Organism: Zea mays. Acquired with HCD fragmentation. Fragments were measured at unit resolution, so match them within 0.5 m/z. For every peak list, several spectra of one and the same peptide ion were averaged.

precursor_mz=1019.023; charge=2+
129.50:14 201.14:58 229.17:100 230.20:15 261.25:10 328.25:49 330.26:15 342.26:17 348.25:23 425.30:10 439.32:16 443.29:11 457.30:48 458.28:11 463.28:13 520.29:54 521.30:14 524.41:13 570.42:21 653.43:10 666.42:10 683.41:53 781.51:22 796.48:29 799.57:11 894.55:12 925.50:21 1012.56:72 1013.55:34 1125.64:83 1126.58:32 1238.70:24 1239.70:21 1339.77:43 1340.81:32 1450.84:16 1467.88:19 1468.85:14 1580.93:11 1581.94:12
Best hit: DLVELQTIISELYGDSNK - 99%
Monoisotopic mass: 2036.0314 Da
Explained intensity: 92%
Residues the ladder does not order: D1-L2, N17-K18
Peak annotations:
229.17	b2
1125.64	y10
1012.56	y9
201.14	a2
520.29	y5
683.41	y6
328.25	b3
457.30	b4
1339.77	y12
1013.55	y9 M+1
1340.81	y12 M+1
1126.58	y10 M+1
796.48	y7
1238.70	y11
348.25	y3
781.51	b7-H2O
570.42	b5
1239.70	y11 M+1
925.50	y8
1467.88	y13
1450.84	y13-NH3
439.32	b4-H2O
330.26	y3-H2O
521.30	y5 M+1
1468.85	y13 M+1
463.28	y4
894.55	b8-H2O
1581.94	y14 M+1
1580.93	y14
799.57	b7
458.28	b4 M+1
261.25	y2
666.42	y6-NH3